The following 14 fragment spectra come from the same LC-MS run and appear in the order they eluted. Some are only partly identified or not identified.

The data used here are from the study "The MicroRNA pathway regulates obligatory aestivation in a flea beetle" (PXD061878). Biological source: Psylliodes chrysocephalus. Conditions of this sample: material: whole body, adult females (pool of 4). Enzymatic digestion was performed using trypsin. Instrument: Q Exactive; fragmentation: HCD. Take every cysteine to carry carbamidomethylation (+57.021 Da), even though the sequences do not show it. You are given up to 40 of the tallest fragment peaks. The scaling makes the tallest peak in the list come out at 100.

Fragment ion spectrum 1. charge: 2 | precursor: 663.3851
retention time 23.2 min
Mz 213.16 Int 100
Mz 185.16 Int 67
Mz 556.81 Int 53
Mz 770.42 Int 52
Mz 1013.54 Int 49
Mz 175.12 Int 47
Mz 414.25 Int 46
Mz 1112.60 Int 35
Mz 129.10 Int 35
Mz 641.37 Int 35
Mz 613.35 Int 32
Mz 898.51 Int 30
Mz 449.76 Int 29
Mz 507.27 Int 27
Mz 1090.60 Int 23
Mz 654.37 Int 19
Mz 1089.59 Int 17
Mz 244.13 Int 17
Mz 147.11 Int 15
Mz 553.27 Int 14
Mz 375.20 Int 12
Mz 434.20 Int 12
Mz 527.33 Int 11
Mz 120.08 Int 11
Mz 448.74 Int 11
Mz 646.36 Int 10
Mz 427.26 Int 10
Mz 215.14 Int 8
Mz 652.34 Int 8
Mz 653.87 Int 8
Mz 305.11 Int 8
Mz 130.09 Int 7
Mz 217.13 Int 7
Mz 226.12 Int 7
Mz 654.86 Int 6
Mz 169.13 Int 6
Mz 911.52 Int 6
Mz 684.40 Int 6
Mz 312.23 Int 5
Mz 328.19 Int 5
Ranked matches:
- VLVDKENLPAAR via the M+1 peak [0.99]
PTMs: none | Explained intensity: 75% | Protein: 6-phosphogluconolactonase (PSYICH_LOCUS2358, A0A9P0G4B4) | Species: Psylliodes chrysocephalus | Neutral mass: 1324.756 Da (M+1 peak)
Annotation: 175.12 y1; 185.16 a2; 213.16 b2; 244.13 int(DK); 312.23 b3; 328.19 int(LVD); 414.25 y4; 427.26 b4; 449.76 y8 2+; 507.27 y9 2+; 527.33 y5; 556.81 y10 2+; 613.35 y11 2+; 641.37 y6; 654.37 precursor-NH3 2+; 684.40 b6; 770.42 y7; 898.51 y8; 911.52 b8; 1013.54 y9; 1112.60 y10

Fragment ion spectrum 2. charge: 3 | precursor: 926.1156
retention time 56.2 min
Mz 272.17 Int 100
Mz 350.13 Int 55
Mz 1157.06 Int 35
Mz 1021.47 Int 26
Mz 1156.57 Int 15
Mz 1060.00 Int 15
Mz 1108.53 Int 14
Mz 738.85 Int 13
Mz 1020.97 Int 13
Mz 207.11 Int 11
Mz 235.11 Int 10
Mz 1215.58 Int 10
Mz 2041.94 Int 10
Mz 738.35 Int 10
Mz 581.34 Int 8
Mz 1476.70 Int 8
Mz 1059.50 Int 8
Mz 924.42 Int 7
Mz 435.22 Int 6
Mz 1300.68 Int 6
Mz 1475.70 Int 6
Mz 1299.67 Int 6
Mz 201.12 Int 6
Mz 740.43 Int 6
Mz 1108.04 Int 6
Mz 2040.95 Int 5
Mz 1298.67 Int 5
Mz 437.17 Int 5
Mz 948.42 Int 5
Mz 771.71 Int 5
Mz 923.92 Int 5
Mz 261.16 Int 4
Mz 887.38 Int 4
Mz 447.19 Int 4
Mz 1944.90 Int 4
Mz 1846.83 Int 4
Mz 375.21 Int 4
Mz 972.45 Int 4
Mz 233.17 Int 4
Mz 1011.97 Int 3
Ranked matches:
- SFDIPPPPMEADHAYYDTIVKDPR via the M+2 peak [0.90]
PTMs: none | Explained intensity: 46% | Protein: Phosphoglycerate mutase (PSYICH_LOCUS4495, A0A9P0CMQ4) | Species: Psylliodes chrysocephalus | Neutral mass: 2775.325 Da (M+2 peak)
Annotation: 207.11 a2; 235.11 b2; 272.17 y2; 350.13 b3; 1059.50 y18 2+; 1060.00 y18 2+ isotope; 1108.04 y19 2+; 1108.53 y19 2+ isotope

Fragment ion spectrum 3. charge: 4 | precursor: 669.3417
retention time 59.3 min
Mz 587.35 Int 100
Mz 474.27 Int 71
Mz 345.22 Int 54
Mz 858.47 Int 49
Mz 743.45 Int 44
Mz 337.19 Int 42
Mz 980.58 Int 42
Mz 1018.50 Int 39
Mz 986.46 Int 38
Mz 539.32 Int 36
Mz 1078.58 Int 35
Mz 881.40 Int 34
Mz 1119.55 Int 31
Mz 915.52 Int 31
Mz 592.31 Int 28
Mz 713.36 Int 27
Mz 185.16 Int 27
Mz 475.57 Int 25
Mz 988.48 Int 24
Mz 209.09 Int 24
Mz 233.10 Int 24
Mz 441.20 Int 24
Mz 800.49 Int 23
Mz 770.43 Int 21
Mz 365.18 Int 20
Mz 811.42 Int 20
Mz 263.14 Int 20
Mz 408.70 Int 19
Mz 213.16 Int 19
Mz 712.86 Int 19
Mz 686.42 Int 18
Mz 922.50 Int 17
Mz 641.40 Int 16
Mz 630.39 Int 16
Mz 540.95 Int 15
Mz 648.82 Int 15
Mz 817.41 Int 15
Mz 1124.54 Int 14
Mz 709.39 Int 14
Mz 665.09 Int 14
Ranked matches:
- QPGVIDSHLVMHQLTCN[Deamidated]GVLEGIR [0.90]
PTMs: deamidation on N17 | Error: +0.4 ppm | Explained intensity: 57% | Protein: Myosin heavy chain, muscle (PSYICH_LOCUS1747, A0A9P0CBR1) | Species: Psylliodes chrysocephalus | Neutral mass: 2673.338 Da
Annotation: 185.16 int(VI-CO); 209.09 b2-NH3; 213.16 int(VI); 345.22 y3; 365.18 b4-NH3; 408.70 b8-H2O 2+; 474.27 y4; 587.35 y5; 592.31 b6-H2O; 648.82 b12-H2O 2+; 665.09 precursor-NH3 4+; 686.42 y6; 712.86 b13-H2O 2+; 713.36 b13-NH3 2+; 743.45 y7; 858.47 y8; 986.46 b18-NH3 2+; 1018.50 y9; 1119.55 y10

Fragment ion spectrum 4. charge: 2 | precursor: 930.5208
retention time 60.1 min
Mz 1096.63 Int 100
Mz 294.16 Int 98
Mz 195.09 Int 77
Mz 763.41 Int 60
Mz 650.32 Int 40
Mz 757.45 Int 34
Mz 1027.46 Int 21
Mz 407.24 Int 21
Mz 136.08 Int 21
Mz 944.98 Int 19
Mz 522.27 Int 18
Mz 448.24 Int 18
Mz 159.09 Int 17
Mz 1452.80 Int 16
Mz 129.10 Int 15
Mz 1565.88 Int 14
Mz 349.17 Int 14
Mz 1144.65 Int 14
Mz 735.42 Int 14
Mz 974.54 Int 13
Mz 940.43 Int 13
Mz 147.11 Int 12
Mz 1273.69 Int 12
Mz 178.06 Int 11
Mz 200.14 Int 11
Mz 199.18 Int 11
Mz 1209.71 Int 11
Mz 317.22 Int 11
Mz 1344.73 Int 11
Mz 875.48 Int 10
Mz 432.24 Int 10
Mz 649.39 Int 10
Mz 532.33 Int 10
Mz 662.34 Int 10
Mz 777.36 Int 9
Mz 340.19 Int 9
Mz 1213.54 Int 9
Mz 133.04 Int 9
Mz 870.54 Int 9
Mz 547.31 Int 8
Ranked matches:
- GHVIDQIPELPLVVSDK via the M+1 peak [0.99]
PTMs: none | Explained intensity: 69% | Protein: Large ribosomal subunit protein uL4 C-terminal domain-containing protein (PSYICH_LOCUS5565, A0A9P0CRF0) | Species: Psylliodes chrysocephalus | Neutral mass: 1859.027 Da (M+1 peak)
Annotation: 129.10 y1-H2O; 147.11 y1; 195.09 b2; 294.16 b3; 340.19 int(IPE); 349.17 y3; 407.24 b4; 448.24 y4; 522.27 b5; 547.31 y5; 649.39 int(PELPLV); 650.32 b6; 735.42 a7; 757.45 y7; 763.41 b7; 1096.63 y10; 1209.71 y11; 1452.80 y13; 1565.88 y14

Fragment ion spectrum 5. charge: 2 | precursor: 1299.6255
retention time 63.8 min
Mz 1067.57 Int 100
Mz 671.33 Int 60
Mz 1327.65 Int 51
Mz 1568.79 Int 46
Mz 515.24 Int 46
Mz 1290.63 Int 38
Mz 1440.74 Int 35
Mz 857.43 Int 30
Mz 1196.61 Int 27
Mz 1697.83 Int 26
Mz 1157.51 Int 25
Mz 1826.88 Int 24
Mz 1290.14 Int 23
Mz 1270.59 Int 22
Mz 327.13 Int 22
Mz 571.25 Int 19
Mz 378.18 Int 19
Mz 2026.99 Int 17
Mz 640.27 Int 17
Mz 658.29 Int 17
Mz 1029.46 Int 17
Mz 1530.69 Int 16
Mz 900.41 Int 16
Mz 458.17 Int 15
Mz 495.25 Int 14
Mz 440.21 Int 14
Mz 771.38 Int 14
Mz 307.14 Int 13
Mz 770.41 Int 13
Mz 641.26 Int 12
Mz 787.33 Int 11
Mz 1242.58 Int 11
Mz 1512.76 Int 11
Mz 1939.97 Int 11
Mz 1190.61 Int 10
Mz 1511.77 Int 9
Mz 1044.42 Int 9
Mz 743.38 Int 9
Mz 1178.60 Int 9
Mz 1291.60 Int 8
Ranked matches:
- LPDNMSLEEGAIMEPLSVGVHACK via the M+1 peak [0.99]
PTMs: only the fixed ones | Explained intensity: 82% | Protein: Sorbitol dehydrogenase (PSYICH_LOCUS7448, A0A9P0CUC1) | Species: Psylliodes chrysocephalus | Neutral mass: 2597.236 Da (M+1 peak)
Annotation: 307.14 y2; 327.13 int(PDN); 378.18 y3; 440.21 b4; 458.17 int(PDNM); 515.24 y4; 571.25 b5; 640.27 b6-H2O; 641.26 b6-NH3; 658.29 b6; 671.33 y6; 857.43 y8; 900.41 b8; 1029.46 b9; 1067.57 y10; 1157.51 b11; 1178.60 y11-H2O; 1196.61 y11; 1242.58 y23 2+; 1270.59 b12; 1327.65 y12; 1440.74 y13; 1511.77 y14; 1530.69 b14; 1568.79 y15; 1697.83 y16; 1826.88 y17; 1939.97 y18; 2026.99 y19

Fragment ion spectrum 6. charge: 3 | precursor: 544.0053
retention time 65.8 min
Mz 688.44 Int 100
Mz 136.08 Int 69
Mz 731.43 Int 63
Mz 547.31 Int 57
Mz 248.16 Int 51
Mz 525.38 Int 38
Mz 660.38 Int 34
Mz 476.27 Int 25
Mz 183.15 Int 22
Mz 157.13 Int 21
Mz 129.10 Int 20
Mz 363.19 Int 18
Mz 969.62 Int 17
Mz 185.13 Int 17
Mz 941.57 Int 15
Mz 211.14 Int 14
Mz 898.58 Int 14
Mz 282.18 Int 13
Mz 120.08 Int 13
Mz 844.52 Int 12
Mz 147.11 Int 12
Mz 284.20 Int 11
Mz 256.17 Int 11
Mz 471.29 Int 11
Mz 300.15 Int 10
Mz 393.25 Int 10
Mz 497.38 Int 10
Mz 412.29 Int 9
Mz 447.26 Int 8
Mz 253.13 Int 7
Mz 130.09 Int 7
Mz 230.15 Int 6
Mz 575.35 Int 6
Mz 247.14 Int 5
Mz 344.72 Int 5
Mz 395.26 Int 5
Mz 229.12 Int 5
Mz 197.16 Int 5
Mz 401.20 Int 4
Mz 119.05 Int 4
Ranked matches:
- KIGIIYPLAIALDTK via the M+1 peak [0.99]
PTMs: none | Explained intensity: 95% | Protein: Pyruvate kinase (PSYICH_LOCUS8214, A0A9P0GF63) | Species: Psylliodes chrysocephalus | Neutral mass: 1628.994 Da (M+1 peak)
Annotation: 129.10 y1-H2O; 130.09 y1-NH3; 136.08 immonium Y; 147.11 y1; 157.13 int(LA-CO); 183.15 int(PL-CO); 185.13 int(LA); 211.14 int(PL); 229.12 int(LD); 230.15 y2-H2O; 248.16 y2; 256.17 int(AIA); 282.18 b3-NH3; 284.20 int(IGI); 300.15 int(ALD); 344.72 b6 2+; 363.19 y3; 393.25 b7 2+; 395.26 b4-NH3; 401.20 int(ALDT); 412.29 b4; 447.26 int(GIIY); 471.29 y9 2+; 476.27 y4; 497.38 a5; 525.38 b5; 547.31 y5; 660.38 y6; 688.44 b6; 731.43 y7; 844.52 y8; 898.58 b8; 941.57 y9; 969.62 b9

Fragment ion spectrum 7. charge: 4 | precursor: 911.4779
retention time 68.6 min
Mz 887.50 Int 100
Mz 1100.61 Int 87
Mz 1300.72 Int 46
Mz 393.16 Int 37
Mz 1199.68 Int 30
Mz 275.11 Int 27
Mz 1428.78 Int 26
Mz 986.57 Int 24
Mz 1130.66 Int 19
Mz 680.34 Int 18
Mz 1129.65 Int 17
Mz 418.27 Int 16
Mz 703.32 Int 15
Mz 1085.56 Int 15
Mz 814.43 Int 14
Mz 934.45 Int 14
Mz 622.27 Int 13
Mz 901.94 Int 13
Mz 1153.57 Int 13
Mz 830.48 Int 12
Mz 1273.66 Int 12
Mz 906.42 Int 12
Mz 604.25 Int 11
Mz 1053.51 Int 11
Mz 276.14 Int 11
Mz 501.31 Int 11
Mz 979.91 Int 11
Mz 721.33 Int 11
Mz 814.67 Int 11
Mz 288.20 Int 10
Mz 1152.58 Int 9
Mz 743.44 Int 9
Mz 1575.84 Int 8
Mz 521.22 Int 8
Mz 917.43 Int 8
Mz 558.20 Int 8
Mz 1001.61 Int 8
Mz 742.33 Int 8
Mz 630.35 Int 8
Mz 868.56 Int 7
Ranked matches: unassigned
Neutral mass: 3641.882 Da

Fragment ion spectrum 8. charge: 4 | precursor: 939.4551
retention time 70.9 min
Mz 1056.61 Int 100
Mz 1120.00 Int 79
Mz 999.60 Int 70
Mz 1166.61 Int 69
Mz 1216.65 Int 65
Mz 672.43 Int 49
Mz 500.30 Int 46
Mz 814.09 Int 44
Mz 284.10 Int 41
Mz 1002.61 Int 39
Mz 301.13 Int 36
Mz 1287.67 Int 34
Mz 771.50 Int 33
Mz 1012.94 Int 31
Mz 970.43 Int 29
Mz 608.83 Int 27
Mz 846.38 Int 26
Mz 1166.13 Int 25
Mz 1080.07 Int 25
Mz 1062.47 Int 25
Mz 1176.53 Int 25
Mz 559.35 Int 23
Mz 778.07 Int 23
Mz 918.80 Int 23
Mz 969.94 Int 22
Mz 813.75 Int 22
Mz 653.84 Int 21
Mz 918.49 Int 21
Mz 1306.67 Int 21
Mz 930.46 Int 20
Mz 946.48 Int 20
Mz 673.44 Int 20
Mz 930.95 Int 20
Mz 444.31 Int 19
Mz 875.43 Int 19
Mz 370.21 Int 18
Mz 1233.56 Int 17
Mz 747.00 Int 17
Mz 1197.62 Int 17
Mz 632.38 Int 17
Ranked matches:
- WNPDKSDQKPYMQEYNVDLNACGPMVLDALIK via the M+2 peak [0.90]
PTMs: only the fixed ones | Explained intensity: 59% | Protein: Succinate dehydrogenase [ubiquinone] iron-sulfur subunit, mitochondrial (PSYICH_LOCUS3738, A0A9P0CM05) | Species: Psylliodes chrysocephalus | Neutral mass: 3753.791 Da (M+2 peak)
Annotation: 284.10 b2-NH3; 301.13 b2; 444.31 y4; 500.30 y9 2+; 559.35 y5; 608.83 y11 2+; 672.43 y6; 747.00 b18 3+; 771.50 y7; 846.38 b21 3+; 999.60 y9; 1012.94 b16 2+; 1056.61 y10; 1062.47 b17 2+; 1120.00 b18 2+; 1176.53 b19 2+; 1216.65 y11; 1233.56 b20 2+; 1287.67 y12

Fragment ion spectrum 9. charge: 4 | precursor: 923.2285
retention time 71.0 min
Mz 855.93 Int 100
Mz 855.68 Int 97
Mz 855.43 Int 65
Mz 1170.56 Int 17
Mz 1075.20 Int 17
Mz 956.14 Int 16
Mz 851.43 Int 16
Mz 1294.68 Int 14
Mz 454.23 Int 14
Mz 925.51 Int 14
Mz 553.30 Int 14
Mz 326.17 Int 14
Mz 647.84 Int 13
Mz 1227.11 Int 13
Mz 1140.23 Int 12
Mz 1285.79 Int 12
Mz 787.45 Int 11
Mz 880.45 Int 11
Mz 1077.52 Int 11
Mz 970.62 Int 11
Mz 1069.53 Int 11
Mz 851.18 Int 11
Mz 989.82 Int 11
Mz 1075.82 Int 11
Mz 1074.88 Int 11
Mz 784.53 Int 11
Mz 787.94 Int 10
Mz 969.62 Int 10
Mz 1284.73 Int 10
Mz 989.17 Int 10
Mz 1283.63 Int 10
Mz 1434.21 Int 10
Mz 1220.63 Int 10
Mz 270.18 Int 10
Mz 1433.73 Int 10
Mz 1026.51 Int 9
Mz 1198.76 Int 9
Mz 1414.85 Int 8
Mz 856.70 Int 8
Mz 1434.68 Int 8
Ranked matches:
- IGVPVEQVSNVIIWGN[Deamidated]HSSTQFPDASHAVVNLSGK via the M+2 peak [0.50]
- IGVPVEQVSNVIIWGNHSSTQ[Deamidated]FPDASHAVVNLSGK via the M+2 peak [0.10]
- something unlisted [0.40]
Neutral mass: 3688.885 Da (M+2 peak)
Annotation for the leading candidate: 270.18 b3; 326.17 int(PVE); 454.23 int(PVEQ); 553.30 int(PVEQV); 647.84 y13 2+; 855.43 y32 4+; 855.68 y32 4+ isotope; 855.93 y32 4+ 2nd isotope; 956.14 y27 3+; 989.17 y28 3+; 1074.88 y30 3+; 1077.52 y21 2+; 1140.23 y32 3+; 1170.56 y22 2+; 1227.11 y23 2+; 1283.63 y24 2+; 1294.68 y13; 1433.73 y27 2+

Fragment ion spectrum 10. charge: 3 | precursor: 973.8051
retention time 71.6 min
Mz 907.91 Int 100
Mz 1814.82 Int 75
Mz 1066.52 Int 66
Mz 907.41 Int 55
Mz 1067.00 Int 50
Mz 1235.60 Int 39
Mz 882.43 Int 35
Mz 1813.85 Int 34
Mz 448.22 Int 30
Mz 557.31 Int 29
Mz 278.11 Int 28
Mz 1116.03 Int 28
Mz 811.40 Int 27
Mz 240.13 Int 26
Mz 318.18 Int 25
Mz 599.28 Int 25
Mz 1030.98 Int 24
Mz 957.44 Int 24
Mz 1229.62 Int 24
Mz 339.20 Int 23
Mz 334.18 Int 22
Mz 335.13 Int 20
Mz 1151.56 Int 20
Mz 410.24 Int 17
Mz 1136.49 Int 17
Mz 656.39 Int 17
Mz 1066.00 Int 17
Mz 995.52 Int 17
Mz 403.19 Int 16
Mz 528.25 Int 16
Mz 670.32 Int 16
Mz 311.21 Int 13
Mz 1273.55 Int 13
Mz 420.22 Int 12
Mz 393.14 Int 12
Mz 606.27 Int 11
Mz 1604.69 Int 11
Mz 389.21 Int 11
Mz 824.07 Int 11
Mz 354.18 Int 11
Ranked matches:
- IGYNPAAVAFVPISGWHGDN[Deamidated]MLEQSDK via the M+2 peak [0.75]
- IGYNPAAVAFVPISGWHGDNMLEQSDK via the M+3 peak [0.15]
Protein: Elongation factor 1-alpha (PSYICH_LOCUS10810, A0A9P0CXA2) | Species: Psylliodes chrysocephalus | Neutral mass: 2918.393 Da (M+2 peak)
Annotation for the leading candidate: 240.13 int(PAA); 278.11 int(YN); 318.18 int(VAF); 334.18 b3; 354.18 int(NPAA); 410.24 int(PAAVA); 448.22 b4; 528.25 b5-NH3; 557.31 int(PAAVAF); 599.28 b6-NH3; 606.27 y5; 670.32 b7-NH3; 907.91 y16 2+; 957.44 y17 2+; 1030.98 y18 2+; 1066.52 y19 2+; 1116.03 y20 2+; 1151.56 y21 2+; 1235.60 y23 2+; 1604.69 y14; 1814.82 y16

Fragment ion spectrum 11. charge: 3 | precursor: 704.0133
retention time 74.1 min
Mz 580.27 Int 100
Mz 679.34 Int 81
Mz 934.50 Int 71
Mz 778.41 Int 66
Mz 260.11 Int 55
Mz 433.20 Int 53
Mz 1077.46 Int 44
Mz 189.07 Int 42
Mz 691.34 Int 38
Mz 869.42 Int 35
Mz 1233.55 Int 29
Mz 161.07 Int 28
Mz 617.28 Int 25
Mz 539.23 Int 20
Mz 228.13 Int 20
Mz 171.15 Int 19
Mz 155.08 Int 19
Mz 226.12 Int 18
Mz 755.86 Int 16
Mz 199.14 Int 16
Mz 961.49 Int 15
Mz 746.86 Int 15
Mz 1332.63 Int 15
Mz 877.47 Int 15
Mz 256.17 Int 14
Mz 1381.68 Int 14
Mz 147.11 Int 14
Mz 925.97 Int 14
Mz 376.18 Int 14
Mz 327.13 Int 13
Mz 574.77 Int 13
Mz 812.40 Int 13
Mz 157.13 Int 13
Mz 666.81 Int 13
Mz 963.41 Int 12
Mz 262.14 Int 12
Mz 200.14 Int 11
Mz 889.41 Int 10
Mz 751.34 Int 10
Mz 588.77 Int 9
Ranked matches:
- GMALNLEPDNVGVVVFGNDK + a sodium ion in place of a proton (+21.982 Da) (site open) [0.90]
Protein: ATP synthase subunit alpha (PSYICH_LOCUS15136, A0A9P0DC57) | Species: Psylliodes chrysocephalus | Neutral mass: 2109.018 Da
Annotation: 147.11 y1; 161.07 a2; 171.15 int(VV-CO); 189.07 b2; 199.14 int(VV); 200.14 int(LN-CO); 228.13 int(LN); 256.17 int(VGV); 260.11 b3; 262.14 y2; 376.18 y3; 433.20 y4; 580.27 y5; 679.34 y6; 691.34 y13 2+; 746.86 y14-H2O 2+; 755.86 y14 2+; 778.41 y7; 812.40 y15 2+; 869.42 y16 2+; 877.47 y8; 925.97 y17 2+; 934.50 y9; 961.49 y18 2+; 963.41 b9; 1077.46 b10; 1233.55 b12; 1332.63 b13; 1381.68 y13

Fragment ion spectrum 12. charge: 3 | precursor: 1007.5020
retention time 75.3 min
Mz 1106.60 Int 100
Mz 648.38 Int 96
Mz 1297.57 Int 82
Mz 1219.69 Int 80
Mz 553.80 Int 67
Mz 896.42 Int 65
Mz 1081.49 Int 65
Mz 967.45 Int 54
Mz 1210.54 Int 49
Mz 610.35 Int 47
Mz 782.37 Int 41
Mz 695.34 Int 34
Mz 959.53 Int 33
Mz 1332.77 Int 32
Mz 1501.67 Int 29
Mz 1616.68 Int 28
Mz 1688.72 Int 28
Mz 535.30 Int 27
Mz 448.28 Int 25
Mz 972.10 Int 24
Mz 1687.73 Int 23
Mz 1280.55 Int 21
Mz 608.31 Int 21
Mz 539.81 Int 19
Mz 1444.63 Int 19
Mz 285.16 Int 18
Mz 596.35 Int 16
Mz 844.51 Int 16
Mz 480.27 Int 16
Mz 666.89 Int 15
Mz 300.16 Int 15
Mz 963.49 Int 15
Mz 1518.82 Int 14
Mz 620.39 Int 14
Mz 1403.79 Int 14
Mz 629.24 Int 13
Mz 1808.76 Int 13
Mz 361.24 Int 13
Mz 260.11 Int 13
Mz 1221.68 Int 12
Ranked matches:
- GVQIHLPVDFIIADGFSENANSSCSTIK via the M+1 peak [0.99]
PTMs: only the fixed ones | Explained intensity: 91% | Protein: Phosphoglycerate kinase (PSYICH_LOCUS6511, A0A9P0CTV7) | Species: Psylliodes chrysocephalus | Neutral mass: 3019.484 Da (M+1 peak)
Annotation: 285.16 b3; 300.16 int(IAD); 361.24 y3; 448.28 y4; 480.27 b9 2+; 535.30 b5; 553.80 b10 2+; 608.31 y5; 610.35 b11 2+; 620.39 a6; 648.38 b6; 666.89 b12 2+; 695.34 y6; 782.37 y7; 844.51 b8; 896.42 y8; 959.53 b9; 967.45 y9; 1081.49 y10; 1106.60 b10; 1210.54 y11; 1219.69 b11; 1280.55 y12-NH3; 1297.57 y12; 1332.77 b12; 1403.79 b13; 1444.63 y13; 1501.67 y14; 1518.82 b14; 1616.68 y15; 1687.73 y16; 1688.72 y16 isotope

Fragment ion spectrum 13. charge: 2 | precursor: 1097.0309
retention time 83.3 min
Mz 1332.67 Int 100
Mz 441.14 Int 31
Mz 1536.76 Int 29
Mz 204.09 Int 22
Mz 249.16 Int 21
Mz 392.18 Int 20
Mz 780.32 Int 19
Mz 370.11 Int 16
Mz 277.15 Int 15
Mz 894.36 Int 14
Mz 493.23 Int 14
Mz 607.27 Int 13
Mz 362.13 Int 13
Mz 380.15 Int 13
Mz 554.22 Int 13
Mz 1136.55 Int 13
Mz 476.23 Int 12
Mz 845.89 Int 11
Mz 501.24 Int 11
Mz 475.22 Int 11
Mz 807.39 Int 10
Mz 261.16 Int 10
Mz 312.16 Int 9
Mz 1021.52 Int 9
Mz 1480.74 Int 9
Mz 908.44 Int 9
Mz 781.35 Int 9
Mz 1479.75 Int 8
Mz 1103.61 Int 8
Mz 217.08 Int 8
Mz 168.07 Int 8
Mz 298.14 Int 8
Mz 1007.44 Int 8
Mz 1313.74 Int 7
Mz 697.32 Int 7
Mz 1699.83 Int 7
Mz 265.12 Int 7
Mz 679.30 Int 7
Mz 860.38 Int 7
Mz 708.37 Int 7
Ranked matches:
- LYDTYGFPVDLTSLMAEEK via the M+1 peak [0.99]
PTMs: none | Explained intensity: 61% | Protein: Alanine--tRNA ligase (PSYICH_LOCUS14923, A0A9P0DFT0) | Species: Psylliodes chrysocephalus | Neutral mass: 2192.047 Da (M+1 peak)
Annotation: 217.08 int(DT); 249.16 a2; 265.12 int(TY); 277.15 b2; 312.16 int(PVD); 362.13 int(YDT-H2O); 380.15 int(YDT); 392.18 b3; 475.22 b4-H2O; 476.23 y4; 493.23 b4; 607.27 y5; 807.39 y7; 860.38 b7; 908.44 y8; 1021.52 y9; 1136.55 y10; 1332.67 y12; 1479.75 y13; 1536.76 y14; 1699.83 y15

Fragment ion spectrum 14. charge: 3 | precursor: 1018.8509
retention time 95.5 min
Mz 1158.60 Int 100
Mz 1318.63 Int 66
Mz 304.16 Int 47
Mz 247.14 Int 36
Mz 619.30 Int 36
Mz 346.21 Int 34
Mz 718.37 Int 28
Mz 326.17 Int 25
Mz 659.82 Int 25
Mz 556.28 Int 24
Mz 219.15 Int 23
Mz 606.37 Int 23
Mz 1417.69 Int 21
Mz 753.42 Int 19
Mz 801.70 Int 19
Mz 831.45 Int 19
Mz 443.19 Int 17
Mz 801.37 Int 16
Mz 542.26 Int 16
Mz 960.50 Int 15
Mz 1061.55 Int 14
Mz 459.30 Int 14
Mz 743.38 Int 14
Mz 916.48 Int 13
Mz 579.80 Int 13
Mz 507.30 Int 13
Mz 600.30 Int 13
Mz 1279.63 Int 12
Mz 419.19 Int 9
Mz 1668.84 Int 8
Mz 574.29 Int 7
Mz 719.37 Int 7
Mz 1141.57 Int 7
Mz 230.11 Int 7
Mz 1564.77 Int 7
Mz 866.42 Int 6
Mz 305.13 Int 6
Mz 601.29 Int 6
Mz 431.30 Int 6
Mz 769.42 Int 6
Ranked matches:
- FVVLFFYPLDFTFVCPTELVSLDER via the M+1 peak [0.99]
PTMs: only the fixed ones | Explained intensity: 79% | Protein: thioredoxin-dependent peroxiredoxin (PSYICH_LOCUS310, A0A9P0CIT6) | Species: Psylliodes chrysocephalus | Neutral mass: 3053.531 Da (M+1 peak)
Annotation: 219.15 a2; 247.14 b2; 304.16 y2; 326.17 int(PLD); 346.21 b3; 419.19 y3; 431.30 a4; 459.30 b4; 507.30 int(VLFF); 574.29 int(PLDFT); 579.80 y10 2+; 601.29 y5-H2O; 606.37 b5; 619.30 y5; 659.82 y11 2+; 718.37 y6; 753.42 b6; 831.45 y7; 916.48 b7; 960.50 y8; 1061.55 y9; 1141.57 y10-NH3; 1158.60 y10; 1318.63 y11; 1417.69 y12; 1564.77 y13